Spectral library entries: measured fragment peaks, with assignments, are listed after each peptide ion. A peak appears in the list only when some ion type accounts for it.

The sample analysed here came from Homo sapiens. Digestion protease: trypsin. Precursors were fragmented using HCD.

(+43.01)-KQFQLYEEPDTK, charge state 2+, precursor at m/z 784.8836
* 120.081, 6897 <imm. F>
* 129.102, 4561 <y1-H2O>
* 130.087, 881 <y1-NH3>
* 136.076, 4768 <imm. Y>
* 144.113, 1027 <a1>
* 147.113, 3266 <y1>
* 172.108, 2966 <b1>
* 248.161, 4902 <y2>
* 283.140, 9999 <b2-NH3>
* 300.167, 1702 <b2>
* 430.207, 2108 <b3-NH3>
* 442.226, 824 <y4-H2O>
* 447.235, 845 <b3>
* 460.239, 9950 <y4>
* 558.265, 758 <b4-NH3>
* 571.270, 1775 <y5-H2O>
* 589.281, 2575 <y5>
* 661.296, 1668 <b10++>
* 718.322, 2255 <y6>
* 881.391, 6804 <y7>
* 994.466, 5287 <y8>
* 1105.514, 2905 <y9-NH3>
* 1122.523, 3112 <y9>
* 1269.601, 6619 <y10>
* 1321.586, 2602 <b10>
Probability: 0.99

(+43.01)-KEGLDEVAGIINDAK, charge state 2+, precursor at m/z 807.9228
* 129.102, 3225 <y1-H2O>
* 130.087, 1049 <y1-NH3>
* 144.113, 1407 <a1>
* 147.113, 2010 <y1>
* 201.123, 554 <y2-NH3>
* 218.150, 2680 <y2>
* 229.118, 1114 <internal LD>
* 245.075, 456 <internal DE>
* 273.155, 584 <a2>
* 284.124, 4306 <b2-NH3>
* 286.139, 512 <internal GLD>
* 301.151, 1909 <b2>
* 333.176, 858 <y3>
* 341.146, 5878 <b3-NH3>
* 341.217, 3337 <internal IIN>
* 344.143, 478 <internal DEV>
* 358.170, 2013 <b3>
* 415.181, 589 <internal EGLD>
* 447.219, 4672 <y4>
* 560.302, 5048 <y5>
* 569.255, 1494 <b5-NH3>
* 673.388, 1142 <y6>
* 697.321, 487 <b6-H2O>
* 730.408, 6791 <y7>
* 797.366, 1074 <b7-NH3>
* 801.446, 9999 <y8>
* 900.518, 3940 <y9>
* 1012.538, 963 <y10-NH3>
* 1029.552, 3042 <y10>
* 1144.583, 6498 <y11>
* 1314.685, 3828 <y13>
Probability: 0.98

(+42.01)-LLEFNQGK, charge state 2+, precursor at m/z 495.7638
* 101.070, 314 <imm. Q>
* 102.054, 629 <imm. E>
* 120.080, 2052 <imm. F>
* 128.107, 9999 <a1>
* 129.102, 2597 <y1-H2O>
* 130.086, 801 <y1-NH3>
* 147.112, 1099 <y1>
* 204.133, 785 <y2>
* 215.138, 493 <internal LE-CO>
* 241.190, 3545 <a2>
* 243.109, 414 <internal NQ>
* 243.134, 321 <internal LE>
* 251.175, 291 <b2-H2O>
* 269.186, 1238 <b2>
* 277.118, 305 <internal EF>
* 314.182, 507 <y3-H2O>
* 315.166, 633 <y3-NH3>
* 332.193, 688 <y3>
* 373.152, 364 <internal EFN-H2O>
* 390.178, 413 <internal FNQ>
* 391.161, 289 <internal EFN>
* 398.229, 476 <b3>
* 429.211, 247 <y4-NH3>
* 446.235, 1067 <y4>
* 593.303, 2152 <y5>
* 704.337, 803 <y6-H2O>
* 722.345, 5551 <y6>
* 835.428, 2895 <y7>
Probability: 0.99